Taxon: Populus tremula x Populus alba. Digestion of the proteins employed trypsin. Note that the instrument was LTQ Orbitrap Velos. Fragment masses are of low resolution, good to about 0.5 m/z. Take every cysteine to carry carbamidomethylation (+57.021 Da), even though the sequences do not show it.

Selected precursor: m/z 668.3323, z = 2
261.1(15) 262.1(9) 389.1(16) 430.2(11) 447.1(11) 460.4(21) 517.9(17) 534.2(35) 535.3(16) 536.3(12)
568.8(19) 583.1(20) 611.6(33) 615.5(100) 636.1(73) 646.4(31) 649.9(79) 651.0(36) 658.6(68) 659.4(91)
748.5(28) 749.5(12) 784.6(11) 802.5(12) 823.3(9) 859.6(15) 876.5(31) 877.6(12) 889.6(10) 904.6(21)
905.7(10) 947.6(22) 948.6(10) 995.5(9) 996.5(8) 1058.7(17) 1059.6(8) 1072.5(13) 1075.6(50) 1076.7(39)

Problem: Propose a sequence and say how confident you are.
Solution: IM[Oxidation]QAQTLSDANK
Reliability: firm, 99%
Other candidates: nothing close

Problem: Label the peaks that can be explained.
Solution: 447.1 (y4) | 534.2 (y5) | 748.5 (y7) | 876.5 (y8) | 947.6 (y9) | 1075.6 (y10) | 389.1 (b3) | 460.4 (b4) | 802.5 (b7) | 889.6 (b8) | 784.6 (b7-H2O) | 261.1 (b2 or y2) | 430.2 (y4-NH3 or y8-H2O++) | 659.4 (precursor-H2O++) | 535.3 (y5 M+1) | 749.5 (y7 M+1) | 877.6 (y8 M+1) | 948.6 (y9 M+1) | 1076.7 (y10 M+1)